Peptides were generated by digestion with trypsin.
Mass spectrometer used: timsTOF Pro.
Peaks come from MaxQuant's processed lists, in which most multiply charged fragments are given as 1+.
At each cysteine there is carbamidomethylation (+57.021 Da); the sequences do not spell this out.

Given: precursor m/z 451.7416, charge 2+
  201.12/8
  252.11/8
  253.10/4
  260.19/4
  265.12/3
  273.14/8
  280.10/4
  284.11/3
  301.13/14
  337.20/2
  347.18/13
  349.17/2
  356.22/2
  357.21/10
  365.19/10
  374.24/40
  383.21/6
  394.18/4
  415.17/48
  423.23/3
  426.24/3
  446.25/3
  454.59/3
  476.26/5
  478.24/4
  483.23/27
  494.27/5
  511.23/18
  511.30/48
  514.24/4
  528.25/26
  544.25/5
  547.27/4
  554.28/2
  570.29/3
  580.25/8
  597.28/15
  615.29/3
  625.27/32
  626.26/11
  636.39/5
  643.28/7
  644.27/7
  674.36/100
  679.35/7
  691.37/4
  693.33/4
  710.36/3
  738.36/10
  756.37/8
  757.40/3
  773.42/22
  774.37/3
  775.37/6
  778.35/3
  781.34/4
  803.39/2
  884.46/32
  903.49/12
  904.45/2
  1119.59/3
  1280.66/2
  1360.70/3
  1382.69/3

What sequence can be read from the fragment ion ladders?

Since the precursor at m/z 451.7416 has charge 2+, its neutral mass is 901.469 Da.

Reading from the C-terminal end, the y series starts at water plus a proton (19.018):
y2 260.19: +241.17 = a gap that could be K + L/I
y3 374.24: +114.05 = N
y4 511.30: +137.06 = H
y5 674.36: +163.06 = Y
y6 773.42: +99.06 = V
From the final y ion to the full peptide (MH+): 129.06 = E

For the b series, read from the N-terminus and start from a proton (1.007):
b ion 643.28: +642.27 = an open gap
b ion 756.37: +113.09 = L/I
Step from the last b ion to MH+ less water: 128.10 = K

EVYHNLK, calculated mass 901.466 Da, is the peptide that was matched. Telling L from I takes more than these masses.

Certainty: almost certain
Matched peaks:
* 201.12 = a2
* 252.11 = int HN
* 260.19 = y2
* 265.12 = b4²⁺
* 273.14 = int YH-CO
* 301.13 = int YH
* 357.21 = y3-NH3
* 365.19 = int HNL
* 374.24 = y3
* 415.17 = int YHN
* 494.27 = y4-NH3
* 511.23 = b4-H2O
* 511.30 = y4
* 514.24 = int VYHN
* 528.25 = int YHNL
* 615.29 = a5
* 625.27 = b5-H2O
* 626.26 = b5-NH3
* 643.28 = b5
* 674.36 = y5
* 738.36 = b6-H2O
* 756.37 = b6
* 773.42 = y6